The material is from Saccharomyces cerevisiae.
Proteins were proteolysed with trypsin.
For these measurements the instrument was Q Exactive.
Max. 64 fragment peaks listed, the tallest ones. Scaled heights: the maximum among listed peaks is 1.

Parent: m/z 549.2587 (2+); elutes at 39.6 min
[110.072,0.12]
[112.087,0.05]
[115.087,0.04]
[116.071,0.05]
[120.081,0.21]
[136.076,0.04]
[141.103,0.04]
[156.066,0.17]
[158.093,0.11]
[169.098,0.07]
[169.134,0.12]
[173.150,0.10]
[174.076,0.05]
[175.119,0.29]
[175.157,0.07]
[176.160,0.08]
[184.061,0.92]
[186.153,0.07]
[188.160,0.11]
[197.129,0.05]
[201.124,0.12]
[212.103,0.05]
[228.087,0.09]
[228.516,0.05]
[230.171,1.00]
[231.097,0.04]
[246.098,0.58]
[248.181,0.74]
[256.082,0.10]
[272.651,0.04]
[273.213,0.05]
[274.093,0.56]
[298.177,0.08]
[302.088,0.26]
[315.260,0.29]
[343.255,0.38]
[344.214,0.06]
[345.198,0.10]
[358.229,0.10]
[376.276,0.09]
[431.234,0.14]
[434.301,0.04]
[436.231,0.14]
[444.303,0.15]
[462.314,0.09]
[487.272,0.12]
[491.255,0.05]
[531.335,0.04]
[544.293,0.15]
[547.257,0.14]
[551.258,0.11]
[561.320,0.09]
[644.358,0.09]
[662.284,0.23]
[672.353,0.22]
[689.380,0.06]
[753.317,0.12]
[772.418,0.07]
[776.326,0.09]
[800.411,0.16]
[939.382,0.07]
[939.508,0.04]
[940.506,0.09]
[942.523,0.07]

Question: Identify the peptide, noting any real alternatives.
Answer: [TMT6plex]-DSDDNFR - 0.98

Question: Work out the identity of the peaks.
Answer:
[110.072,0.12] [?]
[112.087,0.05] [Imm-R-NH3]
[115.087,0.04] [?]
[116.071,0.05] [?]
[120.081,0.21] [Imm-F]
[136.076,0.04] [?]
[141.103,0.04] [?]
[156.066,0.17] [?]
[158.093,0.11] [y1-NH3]
[169.098,0.07] [?]
[169.134,0.12] [?]
[173.150,0.10] [?]
[174.076,0.05] [?]
[175.119,0.29] [y1]
[175.157,0.07] [?]
[176.160,0.08] [?]
[184.061,0.92] [?]
[186.153,0.07] [?]
[188.160,0.11] [?]
[197.129,0.05] [?]
[201.124,0.12] [?]
[212.103,0.05] [?]
[228.087,0.09] [?]
[228.516,0.05] [?]
[230.171,1.00] [tag ion]
[231.097,0.04] [?]
[246.098,0.58] [?]
[248.181,0.74] [?]
[256.082,0.10] [?]
[272.651,0.04] [?]
[273.213,0.05] [?]
[274.093,0.56] [?]
[298.177,0.08] [?]
[302.088,0.26] [?]
[315.260,0.29] [?]
[343.255,0.38] [?]
[344.214,0.06] [?]
[345.198,0.10] [b1]
[358.229,0.10] [?]
[376.276,0.09] [?]
[431.234,0.14] [?]
[434.301,0.04] [?]
[436.231,0.14] [y3]
[444.303,0.15] [?]
[462.314,0.09] [?]
[487.272,0.12] [?]
[491.255,0.05] [?]
[531.335,0.04] [?]
[544.293,0.15] [?]
[547.257,0.14] [b3]
[551.258,0.11] [y4]
[561.320,0.09] [?]
[644.358,0.09] [?]
[662.284,0.23] [b4]
[672.353,0.22] [?]
[689.380,0.06] [?]
[753.317,0.12] [y6]
[772.418,0.07] [?]
[776.326,0.09] [b5]
[800.411,0.16] [?]
[939.382,0.07] [?]
[939.508,0.04] [?]
[940.506,0.09] [?]
[942.523,0.07] [?]